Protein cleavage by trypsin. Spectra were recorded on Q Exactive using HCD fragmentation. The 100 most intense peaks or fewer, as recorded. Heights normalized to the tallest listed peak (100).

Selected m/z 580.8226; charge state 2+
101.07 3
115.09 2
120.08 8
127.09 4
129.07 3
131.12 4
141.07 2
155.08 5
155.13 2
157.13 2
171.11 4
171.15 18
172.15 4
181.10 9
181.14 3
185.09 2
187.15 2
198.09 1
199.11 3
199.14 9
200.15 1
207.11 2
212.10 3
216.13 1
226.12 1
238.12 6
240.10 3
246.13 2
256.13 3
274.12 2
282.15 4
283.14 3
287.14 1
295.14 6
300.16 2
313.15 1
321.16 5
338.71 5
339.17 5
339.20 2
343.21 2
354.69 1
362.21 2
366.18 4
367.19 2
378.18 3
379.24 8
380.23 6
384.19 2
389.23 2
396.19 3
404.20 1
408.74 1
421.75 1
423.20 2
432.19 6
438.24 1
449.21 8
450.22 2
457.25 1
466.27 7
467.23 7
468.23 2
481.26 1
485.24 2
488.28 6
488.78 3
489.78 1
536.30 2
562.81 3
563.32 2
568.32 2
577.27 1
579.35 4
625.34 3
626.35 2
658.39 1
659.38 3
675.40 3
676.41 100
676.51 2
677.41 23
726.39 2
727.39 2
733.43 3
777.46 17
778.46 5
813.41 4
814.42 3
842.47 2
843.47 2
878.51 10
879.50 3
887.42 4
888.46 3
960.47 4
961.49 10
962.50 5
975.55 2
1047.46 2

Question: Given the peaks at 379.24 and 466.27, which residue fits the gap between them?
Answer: The residue matching the gap of 87.03 is serine (S), residue mass 87.03.

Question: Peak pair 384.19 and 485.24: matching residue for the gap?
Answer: The observed gap, 101.05, agrees with the residue mass of threonine (T), 101.05.

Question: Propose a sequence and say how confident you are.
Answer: AGGPTTPLSPTR(+6)
Estimated probability: 99%
Also possible: none

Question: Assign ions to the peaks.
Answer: y6 (676.41), y6 isotope (677.41), y7 (777.46), y8 (878.51), internal PT-H2O (181.10), y3 (379.24), b6-H2O (467.23), y4 (466.27), internal GPT-H2O (238.12), y9(2+) (488.28), y7-H2O(2+) (380.23), y7 isotope (778.46), y6(2+) (338.71), internal GP (155.08), internal PTT-H2O (282.15), internal GP-CO (127.09), internal PT-CO (171.11), b5-H2O (366.18), y6-NH3 (659.38), b2 (129.07), internal GPT (256.13), internal PT (199.11), b4 (283.14), a2 (101.07), y1 (181.14), y8 isotope (879.50), y9(2+) isotope (488.78), internal GGP (212.10), b6-H2O isotope (468.23), b6 (485.24), b5 (384.19), y7(2+) (389.23), internal PTT (300.16), y3-NH3 (362.21), internal SP (185.09), y9 (975.55), y11-H2O(2+) (536.30), y6-H2O (658.39), internal GGPT (313.15)

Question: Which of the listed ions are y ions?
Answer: y1, y3, y4, y6, y7, y8 and y9.

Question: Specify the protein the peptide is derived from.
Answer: Lamin-B1 (LMNB1, P20700), residues 15 to 26.

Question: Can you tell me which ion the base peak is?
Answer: m/z 676.41 = y6; the last 6 residues (PLSPTR), charge 1+.

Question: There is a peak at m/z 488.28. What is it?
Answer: m/z 488.28 corresponds to y9(2+), i.e. the last 9 residues (PTTPLSPTR), charge 2+.